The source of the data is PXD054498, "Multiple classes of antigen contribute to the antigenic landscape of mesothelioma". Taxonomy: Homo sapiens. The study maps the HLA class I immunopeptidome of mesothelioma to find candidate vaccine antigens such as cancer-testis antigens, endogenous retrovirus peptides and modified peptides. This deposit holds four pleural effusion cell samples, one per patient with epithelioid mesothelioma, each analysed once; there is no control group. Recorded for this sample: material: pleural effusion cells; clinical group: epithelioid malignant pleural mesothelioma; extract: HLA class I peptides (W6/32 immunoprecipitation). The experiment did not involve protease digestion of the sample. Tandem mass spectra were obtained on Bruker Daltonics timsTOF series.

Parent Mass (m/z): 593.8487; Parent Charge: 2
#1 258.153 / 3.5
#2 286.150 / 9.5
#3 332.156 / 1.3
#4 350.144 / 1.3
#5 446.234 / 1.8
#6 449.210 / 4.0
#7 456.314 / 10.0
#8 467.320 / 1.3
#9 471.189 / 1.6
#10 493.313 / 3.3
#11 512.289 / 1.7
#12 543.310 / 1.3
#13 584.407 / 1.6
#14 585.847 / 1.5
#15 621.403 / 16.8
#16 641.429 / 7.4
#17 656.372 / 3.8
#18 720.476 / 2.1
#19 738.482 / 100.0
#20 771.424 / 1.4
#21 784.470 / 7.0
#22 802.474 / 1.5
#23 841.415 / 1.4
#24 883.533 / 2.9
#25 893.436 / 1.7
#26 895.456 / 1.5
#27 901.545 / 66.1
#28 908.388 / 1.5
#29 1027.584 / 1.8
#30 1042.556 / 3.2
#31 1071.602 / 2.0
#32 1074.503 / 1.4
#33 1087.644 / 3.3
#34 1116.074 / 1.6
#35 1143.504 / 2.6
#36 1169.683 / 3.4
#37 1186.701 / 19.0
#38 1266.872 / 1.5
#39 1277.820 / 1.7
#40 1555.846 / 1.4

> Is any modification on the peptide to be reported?
No, there is none to report.

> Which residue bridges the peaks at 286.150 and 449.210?
That is a gap of 163.060, so it matches tyrosine (Y) (residue mass 163.063).

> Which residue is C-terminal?
Valine (V).

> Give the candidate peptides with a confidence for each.
VWYPGKPLKV
Estimated confidence: 0.99

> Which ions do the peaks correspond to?
456.314 -> y4 | 584.407 -> y5 | 641.429 -> y6 | 738.482 -> y7 | 901.545 -> y8 | 286.150 -> b2 | 449.210 -> b3 | 1186.701 -> p | 350.144 -> int(WY) | 446.234 -> int(YPGK) | 493.313 -> int(PGKPL) | 621.403 -> int(PGKPLK)

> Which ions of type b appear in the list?
b2 and b3.

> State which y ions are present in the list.
y4, y5, y6, y7 and y8.

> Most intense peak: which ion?
mz=738.482; ion=y7; description=the last 7 residues (PGKPLKV), charge 1+